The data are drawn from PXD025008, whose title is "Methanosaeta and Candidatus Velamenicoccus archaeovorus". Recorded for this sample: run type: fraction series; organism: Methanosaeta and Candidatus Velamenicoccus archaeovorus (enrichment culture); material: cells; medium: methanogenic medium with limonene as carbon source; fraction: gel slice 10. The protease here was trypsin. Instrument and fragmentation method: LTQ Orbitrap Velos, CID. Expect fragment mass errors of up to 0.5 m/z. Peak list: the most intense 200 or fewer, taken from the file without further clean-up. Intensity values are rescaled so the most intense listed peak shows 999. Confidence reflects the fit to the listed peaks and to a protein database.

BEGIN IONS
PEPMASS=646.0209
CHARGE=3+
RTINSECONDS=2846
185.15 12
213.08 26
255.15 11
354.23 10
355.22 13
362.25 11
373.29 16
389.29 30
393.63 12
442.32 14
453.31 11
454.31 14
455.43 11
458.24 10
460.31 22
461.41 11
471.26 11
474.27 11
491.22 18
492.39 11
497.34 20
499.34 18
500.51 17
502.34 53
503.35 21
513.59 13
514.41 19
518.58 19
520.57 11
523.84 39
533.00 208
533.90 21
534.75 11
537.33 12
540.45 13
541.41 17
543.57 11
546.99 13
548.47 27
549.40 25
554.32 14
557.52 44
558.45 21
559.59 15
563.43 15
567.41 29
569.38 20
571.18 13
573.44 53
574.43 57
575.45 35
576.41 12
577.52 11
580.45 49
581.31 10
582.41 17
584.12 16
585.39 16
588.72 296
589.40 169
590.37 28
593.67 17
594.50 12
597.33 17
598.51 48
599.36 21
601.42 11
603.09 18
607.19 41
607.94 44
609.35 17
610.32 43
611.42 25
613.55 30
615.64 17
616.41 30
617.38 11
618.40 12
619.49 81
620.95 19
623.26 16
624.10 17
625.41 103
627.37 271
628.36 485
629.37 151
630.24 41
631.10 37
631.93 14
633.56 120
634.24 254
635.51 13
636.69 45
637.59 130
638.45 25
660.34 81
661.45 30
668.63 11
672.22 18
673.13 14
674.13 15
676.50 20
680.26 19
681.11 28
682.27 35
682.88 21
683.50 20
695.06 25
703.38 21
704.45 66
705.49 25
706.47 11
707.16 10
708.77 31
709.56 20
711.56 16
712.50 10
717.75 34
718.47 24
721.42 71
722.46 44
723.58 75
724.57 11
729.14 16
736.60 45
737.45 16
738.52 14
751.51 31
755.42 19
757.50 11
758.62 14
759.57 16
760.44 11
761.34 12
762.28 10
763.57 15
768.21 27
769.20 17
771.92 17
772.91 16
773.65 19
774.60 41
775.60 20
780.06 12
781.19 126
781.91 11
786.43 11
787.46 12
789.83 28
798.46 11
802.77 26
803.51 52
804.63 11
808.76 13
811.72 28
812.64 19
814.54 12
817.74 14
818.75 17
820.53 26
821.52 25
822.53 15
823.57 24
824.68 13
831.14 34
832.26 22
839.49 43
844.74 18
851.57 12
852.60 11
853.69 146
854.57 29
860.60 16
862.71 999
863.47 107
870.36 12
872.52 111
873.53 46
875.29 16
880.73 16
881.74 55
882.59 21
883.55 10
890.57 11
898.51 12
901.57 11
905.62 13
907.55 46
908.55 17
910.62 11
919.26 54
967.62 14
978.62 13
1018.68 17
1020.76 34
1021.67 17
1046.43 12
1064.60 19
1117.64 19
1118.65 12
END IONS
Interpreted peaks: 389.29 is y3; 502.34 is y4; 660.34 is y6; 823.57 is y7; 533.00 is y10²⁺; 695.06 is y13²⁺; 723.58 is y14²⁺; 781.19 is y15²⁺; 862.71 is y16²⁺; 213.08 is b2; 872.52 is b8; 853.69 is y16-H2O²⁺; 503.35 is y4 iso1; 661.45 is y6 iso1; 824.68 is y7 iso1; 873.53 is b8 iso1
Putative peptide: VLYDGKPVPGSYSAIITR
Confidence: 0.99
PTMs: none
Theoretical neutral mass: 1935.0466 Da
Explained intensity: 26%
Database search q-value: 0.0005
Observed mass: 1935.041 Da